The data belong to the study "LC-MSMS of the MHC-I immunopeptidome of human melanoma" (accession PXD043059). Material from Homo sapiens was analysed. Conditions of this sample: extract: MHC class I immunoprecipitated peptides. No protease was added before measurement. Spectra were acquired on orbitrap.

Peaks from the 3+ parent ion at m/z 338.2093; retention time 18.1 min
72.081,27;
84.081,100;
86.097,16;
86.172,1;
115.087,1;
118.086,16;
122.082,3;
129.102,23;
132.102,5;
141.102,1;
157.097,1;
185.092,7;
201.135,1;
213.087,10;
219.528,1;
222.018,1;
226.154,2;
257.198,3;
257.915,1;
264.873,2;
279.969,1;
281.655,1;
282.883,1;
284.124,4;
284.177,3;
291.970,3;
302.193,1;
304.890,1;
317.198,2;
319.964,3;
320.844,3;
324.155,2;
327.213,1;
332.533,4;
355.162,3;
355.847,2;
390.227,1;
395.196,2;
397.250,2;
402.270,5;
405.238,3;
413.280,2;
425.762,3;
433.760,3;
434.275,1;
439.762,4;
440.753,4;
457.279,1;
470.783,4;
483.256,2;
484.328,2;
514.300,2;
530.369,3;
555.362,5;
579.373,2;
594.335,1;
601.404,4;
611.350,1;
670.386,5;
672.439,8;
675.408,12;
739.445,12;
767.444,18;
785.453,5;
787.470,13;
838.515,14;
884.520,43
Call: KPDAAKKGVV
Reliability: 98%
Close rivals: none
Formula: C45H81N13O13
Precursor mass error: -1.6 ppm
Intensity explained: 58%
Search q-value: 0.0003
Source protein: High mobility group protein B1 (HMGB1, P09429)
Location: 167-176
Protein's organism: Homo sapiens
Fragment annotation:
- 118.09: y1
- 402.27: y4
- 530.37: y5
- 601.40: y6
- 672.44: y7
- 787.47: y8
- 884.52: y9
- 226.15: b2
- 483.26: b5
- 611.35: b6
- 739.45: b7
- 433.76: y9-H2O(2+)
- 324.16: b3-NH3
- 395.20: b4-NH3
- 390.23: b8-NH3(2+)
- 439.76: b9-NH3(2+)
- 332.53: prec-NH3(3+)
- 284.12: internal-PDA
- 355.16: internal-PDAA
- 72.08: V immonium
- 84.08: K-NH3 immonium